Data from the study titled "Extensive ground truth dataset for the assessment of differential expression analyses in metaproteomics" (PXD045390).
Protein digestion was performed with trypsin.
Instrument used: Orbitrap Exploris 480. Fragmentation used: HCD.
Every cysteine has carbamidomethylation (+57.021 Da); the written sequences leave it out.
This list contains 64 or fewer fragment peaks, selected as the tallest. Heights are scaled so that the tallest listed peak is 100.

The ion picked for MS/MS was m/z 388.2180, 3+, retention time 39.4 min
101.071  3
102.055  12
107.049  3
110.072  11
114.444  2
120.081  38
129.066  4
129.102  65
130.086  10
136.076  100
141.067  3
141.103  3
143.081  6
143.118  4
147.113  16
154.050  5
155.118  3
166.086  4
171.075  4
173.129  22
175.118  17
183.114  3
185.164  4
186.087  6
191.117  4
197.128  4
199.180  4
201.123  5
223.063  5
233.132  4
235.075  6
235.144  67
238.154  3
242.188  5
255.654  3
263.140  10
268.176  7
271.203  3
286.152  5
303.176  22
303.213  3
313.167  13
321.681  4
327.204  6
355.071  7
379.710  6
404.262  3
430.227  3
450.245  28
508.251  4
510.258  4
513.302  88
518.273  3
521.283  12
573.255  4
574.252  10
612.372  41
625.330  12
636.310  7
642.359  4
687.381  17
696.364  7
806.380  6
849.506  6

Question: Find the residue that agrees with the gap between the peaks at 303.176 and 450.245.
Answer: Measured gap 147.069 versus residue mass 147.068: a match to phenylalanine (F).

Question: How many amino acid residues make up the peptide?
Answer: The peptide has 9 residues.

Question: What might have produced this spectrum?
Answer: KRIEDAFQR, probability 0.99

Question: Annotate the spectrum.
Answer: y1 at 175.12, y2 at 303.18, y3 at 450.25, y4 at 521.28, y5 at 636.31, b5 at 642.36, b5++ at 321.68, y2-NH3 at 286.15, b2-NH3 at 268.18, b4-NH3++ at 255.65, b5-NH3 at 625.33, b5-NH3++ at 313.17, b6-NH3 at 696.36, imm. Q at 101.07, imm. E at 102.06, imm. F at 120.08

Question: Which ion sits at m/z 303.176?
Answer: m/z 303.176 is y2: the last 2 residues (QR), charge 1+.

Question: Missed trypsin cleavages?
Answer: It contains 2, located after K1 and R2.

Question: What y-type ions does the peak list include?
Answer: y1, y2, y3, y4 and y5.